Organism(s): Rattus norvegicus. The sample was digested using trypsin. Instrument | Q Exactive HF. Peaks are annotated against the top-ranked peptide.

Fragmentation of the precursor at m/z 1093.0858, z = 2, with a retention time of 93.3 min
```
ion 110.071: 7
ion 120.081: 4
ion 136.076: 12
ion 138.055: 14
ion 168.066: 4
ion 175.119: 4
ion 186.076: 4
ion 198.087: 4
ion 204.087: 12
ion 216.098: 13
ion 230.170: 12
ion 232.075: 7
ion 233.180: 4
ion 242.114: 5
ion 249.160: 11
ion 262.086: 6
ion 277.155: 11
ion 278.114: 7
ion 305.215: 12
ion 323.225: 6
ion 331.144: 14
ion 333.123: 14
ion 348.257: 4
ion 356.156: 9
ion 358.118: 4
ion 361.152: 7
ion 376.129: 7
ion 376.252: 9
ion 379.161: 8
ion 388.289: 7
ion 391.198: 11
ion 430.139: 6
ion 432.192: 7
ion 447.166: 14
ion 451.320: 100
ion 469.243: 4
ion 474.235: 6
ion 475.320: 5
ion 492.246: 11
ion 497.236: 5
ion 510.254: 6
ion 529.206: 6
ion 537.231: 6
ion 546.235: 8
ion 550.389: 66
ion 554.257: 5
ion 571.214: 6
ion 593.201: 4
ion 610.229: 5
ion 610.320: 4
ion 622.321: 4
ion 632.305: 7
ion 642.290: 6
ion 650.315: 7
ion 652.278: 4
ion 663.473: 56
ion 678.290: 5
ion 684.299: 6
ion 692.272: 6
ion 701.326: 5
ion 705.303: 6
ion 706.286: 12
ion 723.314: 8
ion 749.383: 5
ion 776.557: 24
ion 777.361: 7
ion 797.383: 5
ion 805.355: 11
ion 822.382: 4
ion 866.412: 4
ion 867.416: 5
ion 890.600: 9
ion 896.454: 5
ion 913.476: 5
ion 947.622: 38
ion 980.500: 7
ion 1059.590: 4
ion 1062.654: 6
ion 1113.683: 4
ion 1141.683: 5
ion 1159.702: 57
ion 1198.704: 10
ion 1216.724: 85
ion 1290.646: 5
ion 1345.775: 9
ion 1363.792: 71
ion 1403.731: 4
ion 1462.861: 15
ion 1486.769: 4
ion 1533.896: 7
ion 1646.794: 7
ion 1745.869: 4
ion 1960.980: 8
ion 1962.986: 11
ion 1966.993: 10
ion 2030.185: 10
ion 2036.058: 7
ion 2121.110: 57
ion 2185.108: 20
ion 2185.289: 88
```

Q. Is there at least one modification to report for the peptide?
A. Yes, as follows: carbamidomethylation on C5 and a TMTpro tag on K17.

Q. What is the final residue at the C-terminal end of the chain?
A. It is lysine (K).

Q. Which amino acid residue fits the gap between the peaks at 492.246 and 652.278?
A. The difference is 160.032, which corresponds to cysteine (C) with carbamidomethylation, residue mass 160.031.

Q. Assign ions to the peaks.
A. 451.32 -> y(1) +K(tmtpro), 550.39 -> y(2) +V, 663.47 -> y(3) +L, 776.56 -> y(4) +L, 890.60 -> y(5) +N, 947.62 -> y(6) +G, 1062.65 -> y(7) +D, 1159.70 -> y(8) +P, 1216.72 -> y(9) +G, 1363.79 -> y(10) +F, 1462.86 -> y(11) +V, 1533.90 -> y(12) +A, 277.16 -> b(2) +LY, 391.20 -> b(3) +N, 492.25 -> b(4) +T, 652.28 -> b(5) +C(cam), 723.31 -> b(6) +A, 822.38 -> b(7) +V, 1141.68 -> y(8)-H2O, 1198.70 -> y(9)-H2O, 1345.78 -> y(10)-H2O, 474.24 -> b(4)-H2O, 705.30 -> b(6)-H2O, 706.29 -> b(6)-NH3, 805.36 -> b(7)-NH3, 249.16 -> a(2), 198.09 -> NT-H2O internal, 216.10 -> NT internal, 232.08 -> C(cam)A internal, 262.09 -> TC(cam) internal, 278.11 -> YN internal, 331.14 -> C(cam)AV internal, 333.12 -> TC(cam)A internal, 358.12 -> NTC(cam)-H2O internal, 361.15 -> YNT-H2O internal, 376.13 -> NTC(cam) internal, 379.16 -> YNT internal, 432.19 -> TC(cam)AV internal, 447.17 -> NTC(cam)A internal, 497.24 -> PDGNL internal, 610.32 -> PDGNLL internal, 120.08 -> imm(F), 136.08 -> imm(Y), 305.22 -> cleaved tag

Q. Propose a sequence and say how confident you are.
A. LYNTC(cam)AVFGPDGNLLVK(tmtpro)
Confidence: 0.99

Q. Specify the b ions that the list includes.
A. b2, b3, b4, b5, b6 and b7.

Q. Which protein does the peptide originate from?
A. Omega-amidase NIT2 (Nit2, Q497B0), residues 93 to 109.

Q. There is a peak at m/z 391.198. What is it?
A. m/z 391.198 is assigned as b(3), that is, the first 3 residues (LYN), charge 1+.